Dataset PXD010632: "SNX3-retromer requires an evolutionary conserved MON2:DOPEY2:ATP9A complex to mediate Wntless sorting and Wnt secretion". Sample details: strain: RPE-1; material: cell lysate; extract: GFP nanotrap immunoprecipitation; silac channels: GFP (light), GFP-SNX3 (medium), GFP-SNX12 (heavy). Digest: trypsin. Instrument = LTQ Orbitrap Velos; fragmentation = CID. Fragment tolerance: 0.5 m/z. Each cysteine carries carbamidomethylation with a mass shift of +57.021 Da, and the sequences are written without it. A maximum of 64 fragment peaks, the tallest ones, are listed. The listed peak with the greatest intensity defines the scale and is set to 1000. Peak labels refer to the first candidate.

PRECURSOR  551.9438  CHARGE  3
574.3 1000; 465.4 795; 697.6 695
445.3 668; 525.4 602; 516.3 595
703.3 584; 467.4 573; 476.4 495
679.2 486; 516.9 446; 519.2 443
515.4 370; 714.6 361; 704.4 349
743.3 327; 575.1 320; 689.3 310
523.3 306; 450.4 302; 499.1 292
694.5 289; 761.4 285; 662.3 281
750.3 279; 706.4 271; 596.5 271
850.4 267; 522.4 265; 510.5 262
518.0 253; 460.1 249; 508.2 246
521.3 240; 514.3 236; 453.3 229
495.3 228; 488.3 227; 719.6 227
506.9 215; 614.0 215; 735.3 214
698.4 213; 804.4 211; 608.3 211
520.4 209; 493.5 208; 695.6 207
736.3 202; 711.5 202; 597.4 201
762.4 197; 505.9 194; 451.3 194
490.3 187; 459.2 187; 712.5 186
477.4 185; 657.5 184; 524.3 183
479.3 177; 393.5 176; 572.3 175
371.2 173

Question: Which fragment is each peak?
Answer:
y_3 +FLR[Label:13C(6)15N(4)]: 445.3
y_4 +E: 574.3
y_5 +E: 703.3
y_6 +T: 804.4
y_11^2: 706.4
b_4: 479.3
b_5 +E: 608.3
b_7 +QN: 850.4
b_8^2 +T: 476.4
b_11^2 +EEF: 679.2
b_12^2 +L: 735.3
y_4+i: 575.1
y_5+i: 704.4

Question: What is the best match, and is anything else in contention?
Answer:
#1 IEHVEQNTEEFLR[Label:13C(6)15N(4)], 0.99

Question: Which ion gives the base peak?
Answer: The ion observed at m/z 574.3 is y_4. It represents the last 4 residues (EFLR), charge 1+.

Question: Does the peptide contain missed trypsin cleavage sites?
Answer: Count: 0.

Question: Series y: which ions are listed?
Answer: y3, y4, y5, y6 and y11.

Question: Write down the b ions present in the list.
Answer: b4, b5, b7, b8, b11 and b12.